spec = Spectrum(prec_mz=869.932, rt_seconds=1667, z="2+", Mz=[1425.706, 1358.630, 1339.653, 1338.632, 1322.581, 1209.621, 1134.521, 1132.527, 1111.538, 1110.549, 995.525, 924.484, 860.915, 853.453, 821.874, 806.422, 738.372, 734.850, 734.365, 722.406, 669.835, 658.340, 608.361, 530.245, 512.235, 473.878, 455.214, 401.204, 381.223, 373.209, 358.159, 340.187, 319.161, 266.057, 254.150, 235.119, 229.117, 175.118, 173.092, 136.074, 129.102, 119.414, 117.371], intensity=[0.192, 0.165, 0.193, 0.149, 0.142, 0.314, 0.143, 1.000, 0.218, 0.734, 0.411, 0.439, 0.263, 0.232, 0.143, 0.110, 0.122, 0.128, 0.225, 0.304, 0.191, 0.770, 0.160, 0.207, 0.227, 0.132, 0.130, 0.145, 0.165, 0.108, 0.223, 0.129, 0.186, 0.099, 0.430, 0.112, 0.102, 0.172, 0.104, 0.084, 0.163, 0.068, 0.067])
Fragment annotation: 129.102 -> y1-18; 173.092 -> b2; 229.117 -> int VE; 235.119 -> int PH; 254.150 -> b3-18; 358.159 -> int VEE; 373.209 -> a4; 381.223 -> y3; 401.204 -> b4; 512.235 -> b5-18; 530.245 -> b5; 608.361 -> y5; 669.835 -> y12(2+); 722.406 -> y6; 734.365 -> y13(2+); 853.453 -> y7; 860.915 -> precursor-18(2+); 924.484 -> y8; 995.525 -> y9; 1110.549 -> y10; 1209.621 -> y11; 1358.630 -> b13
Sequences that fit:
  ATVEEVDAAMNARPHK: confident, 99%
PTMs: none
Formula: C72H119N23O25S
Cleavages seen: 11 of 15
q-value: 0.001
Precursor neutral mass: 1737.849 Da
Specificity: one end was not made by the enzyme

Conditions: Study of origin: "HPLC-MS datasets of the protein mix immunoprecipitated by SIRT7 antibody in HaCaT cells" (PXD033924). Sample from Homo sapiens. Recorded for this sample: strain: HaCaT; material: keratinocyte cell lysate; medium: DMEM with 10% fetal bovine serum. The proteins were cleaved with trypsin. Peptides were fragmented with HCD and the spectra were recorded on Orbitrap Fusion.